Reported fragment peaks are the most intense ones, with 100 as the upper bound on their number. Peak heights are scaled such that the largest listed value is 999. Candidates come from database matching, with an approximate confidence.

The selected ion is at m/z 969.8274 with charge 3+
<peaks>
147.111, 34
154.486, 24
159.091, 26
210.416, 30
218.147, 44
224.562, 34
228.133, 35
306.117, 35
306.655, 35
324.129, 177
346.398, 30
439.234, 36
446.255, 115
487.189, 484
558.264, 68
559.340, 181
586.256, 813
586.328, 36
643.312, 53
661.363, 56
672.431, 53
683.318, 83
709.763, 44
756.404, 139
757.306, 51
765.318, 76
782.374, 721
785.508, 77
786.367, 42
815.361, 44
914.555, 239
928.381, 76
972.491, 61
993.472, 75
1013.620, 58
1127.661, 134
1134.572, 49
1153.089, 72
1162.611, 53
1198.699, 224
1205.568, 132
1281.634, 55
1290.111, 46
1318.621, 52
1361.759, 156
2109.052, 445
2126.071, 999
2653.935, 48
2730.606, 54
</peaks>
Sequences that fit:
1) ADHYVPVPGGPNNNNYANVELILDIAK	99%
Mods: none; Formula: C130H199N35O41; Protein match: Acetyl-CoA carboxylase 1 (ACACA, Q13085); Location: 172-198; Taxon: Homo sapiens; Neutral mass: 2906.460 Da; Peptide ends: one end was not made by the enzyme; Order not shown by the fragments: A1-H3, P8-G10, P11-N13, D24-I25
Annotation: {"147.111": "y1", "218.147": "y2", "446.255": "y4", "559.340": "y5", "672.431": "y6", "785.508": "y7", "914.555": "y8", "1013.620": "y9", "1127.661": "y10", "1198.699": "y11", "1361.759": "y12", "2126.071": "y20", "324.129": "b3", "487.189": "b4", "586.256": "b5", "683.318": "b6", "782.374": "b7", "993.472": "b10", "1318.621": "b13", "2109.052": "y20-NH3", "1153.089": "y22-NH3^2", "306.117": "b3-H2O", "558.264": "a5"}

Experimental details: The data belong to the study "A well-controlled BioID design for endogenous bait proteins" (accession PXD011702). Species: Homo sapiens. The study develops a BioID proximity-labelling design for endogenous p53 in which a T2A-BirA* module is knocked into the TP53 locus and a base editor converts T2A cleavage into a p53-BirA* fusion, giving isogenic control and bait populations. Endogenous-design samples are compared with forced overexpression of p53-BirA* and parental controls by label-free quantification after doxorubicin treatment, in biological triplicate. Experimental condition: strain: HCT116; material: cells; treatment: doxorubicin and biotin; dose: doxorubicin 1 µM; biotin 50 µM; time: 24 h; medium: McCoy's 5A with dialyzed FBS; extract: streptavidin enrichment of biotinylated proteins. The sample was digested using trypsin. Tandem mass spectra were obtained on Q Exactive. Note that fragments of known charge are reported as if singly charged.